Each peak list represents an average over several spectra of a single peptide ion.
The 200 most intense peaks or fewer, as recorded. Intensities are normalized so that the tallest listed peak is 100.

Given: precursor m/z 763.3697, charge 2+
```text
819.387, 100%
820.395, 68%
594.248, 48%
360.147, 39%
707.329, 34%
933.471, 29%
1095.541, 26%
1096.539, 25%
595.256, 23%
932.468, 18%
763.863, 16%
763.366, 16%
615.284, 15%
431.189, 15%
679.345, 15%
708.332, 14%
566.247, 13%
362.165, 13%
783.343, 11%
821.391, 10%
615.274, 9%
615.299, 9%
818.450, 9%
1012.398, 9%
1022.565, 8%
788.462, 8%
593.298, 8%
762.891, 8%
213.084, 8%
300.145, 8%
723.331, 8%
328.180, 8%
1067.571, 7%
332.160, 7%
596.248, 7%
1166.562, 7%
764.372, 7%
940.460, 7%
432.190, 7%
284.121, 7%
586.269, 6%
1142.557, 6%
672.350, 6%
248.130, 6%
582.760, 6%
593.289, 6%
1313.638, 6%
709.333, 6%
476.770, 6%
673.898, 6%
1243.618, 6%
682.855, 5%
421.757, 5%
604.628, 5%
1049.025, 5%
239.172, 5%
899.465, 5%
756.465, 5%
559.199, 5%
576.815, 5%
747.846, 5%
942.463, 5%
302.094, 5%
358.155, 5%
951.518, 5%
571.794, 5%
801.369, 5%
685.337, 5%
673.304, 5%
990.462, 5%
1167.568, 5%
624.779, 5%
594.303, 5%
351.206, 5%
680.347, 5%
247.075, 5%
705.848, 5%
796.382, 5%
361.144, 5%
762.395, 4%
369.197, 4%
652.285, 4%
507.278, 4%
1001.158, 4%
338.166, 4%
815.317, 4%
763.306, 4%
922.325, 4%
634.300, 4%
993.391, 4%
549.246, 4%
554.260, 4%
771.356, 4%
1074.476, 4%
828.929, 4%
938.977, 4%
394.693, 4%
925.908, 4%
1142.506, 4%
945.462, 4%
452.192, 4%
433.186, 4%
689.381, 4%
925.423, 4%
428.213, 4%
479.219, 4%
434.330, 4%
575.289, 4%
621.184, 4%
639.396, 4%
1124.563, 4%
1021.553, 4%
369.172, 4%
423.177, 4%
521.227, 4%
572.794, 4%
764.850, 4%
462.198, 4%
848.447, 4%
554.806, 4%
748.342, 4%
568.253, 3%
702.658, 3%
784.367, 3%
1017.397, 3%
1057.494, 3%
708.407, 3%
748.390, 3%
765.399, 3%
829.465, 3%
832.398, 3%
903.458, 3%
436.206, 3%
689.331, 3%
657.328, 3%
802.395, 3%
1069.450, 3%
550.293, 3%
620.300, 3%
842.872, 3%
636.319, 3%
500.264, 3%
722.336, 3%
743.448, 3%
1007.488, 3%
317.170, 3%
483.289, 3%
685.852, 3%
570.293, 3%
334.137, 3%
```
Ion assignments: 213.084: b2; 284.121: int(PEG); 332.160: a3; 334.137: int(EGF); 360.147: b3; 361.144: b3 M+1; 362.165: int(FVD); 431.189: b4; 432.190: b4 M+1; 433.186: b4 M+2; 479.219: int(PFAY); 566.247: a5; 575.289: y5-H2O; 593.298: y5; 594.248: b5; 594.303: y5 M+1; 595.256: b5 M+1; 657.328: y11^2; 679.345: a6; 680.347: a6 M+1; 689.331: b6-H2O; 705.848: y12^2; 707.329: b6; 708.332: b6 M+1; 709.333: b6 M+2; 722.336: y6; 763.366: p^2; 763.863: p^2 M+1; 764.372: p^2 M+2; 801.369: y7-H2O; 819.387: y7; 820.395: y7 M+1; 821.391: y7 M+2; 932.468: y8; 990.462: b9; 1095.541: y9; 1096.539: y9 M+1; 1166.562: y10; 1167.568: y10 M+1; 1313.638: y11
Possible peptides:
1. DPFAYLPEGFVDR | 0.99
Mods: none; Elemental formula: C72H100N16O21; Theoretical neutral mass: 1524.7249 Da; Matched intensity: 52%

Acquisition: Derived from Zea mays. The method of fragmentation was CID.